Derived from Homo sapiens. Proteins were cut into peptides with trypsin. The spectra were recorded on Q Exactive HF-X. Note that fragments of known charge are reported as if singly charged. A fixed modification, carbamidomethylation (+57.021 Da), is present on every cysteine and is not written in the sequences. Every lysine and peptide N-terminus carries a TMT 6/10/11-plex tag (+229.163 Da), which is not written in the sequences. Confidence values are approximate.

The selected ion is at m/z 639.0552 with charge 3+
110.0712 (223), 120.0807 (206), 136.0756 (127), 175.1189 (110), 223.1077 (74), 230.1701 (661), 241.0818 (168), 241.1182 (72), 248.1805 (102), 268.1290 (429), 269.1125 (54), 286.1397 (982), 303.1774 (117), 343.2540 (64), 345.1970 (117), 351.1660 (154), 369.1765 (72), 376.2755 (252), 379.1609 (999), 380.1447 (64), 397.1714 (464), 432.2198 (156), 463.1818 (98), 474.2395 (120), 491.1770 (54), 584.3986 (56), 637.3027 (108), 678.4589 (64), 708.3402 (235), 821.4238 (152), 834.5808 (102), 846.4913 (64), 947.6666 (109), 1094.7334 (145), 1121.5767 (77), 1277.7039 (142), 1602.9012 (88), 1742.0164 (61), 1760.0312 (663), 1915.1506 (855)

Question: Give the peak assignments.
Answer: imm. F at 120.0807; imm. Y at 136.0756; whole tag at 230.1701; b(1) at 345.1970; y(1) at 376.2755; b(2) at 474.2395; b(3) at 637.3027; b(4) at 708.3402; b(5) at 821.4238; y(3) at 834.5808; y(4) at 947.6666; y(5) at 1094.7334; precursor at 1915.1506

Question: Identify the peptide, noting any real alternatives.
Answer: DEYAIFLTKK (0.99)

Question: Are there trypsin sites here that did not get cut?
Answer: missed=1; after K9.

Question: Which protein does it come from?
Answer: Protein AMBP (AMBP, P02760), residues 128 to 137.

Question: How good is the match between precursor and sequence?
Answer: The mass error is +0.1 ppm, as the calculated m/z is 639.0551.

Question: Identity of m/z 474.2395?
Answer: That peak, m/z 474.2395, is b(2): the first 2 residues (DE), charge 1+.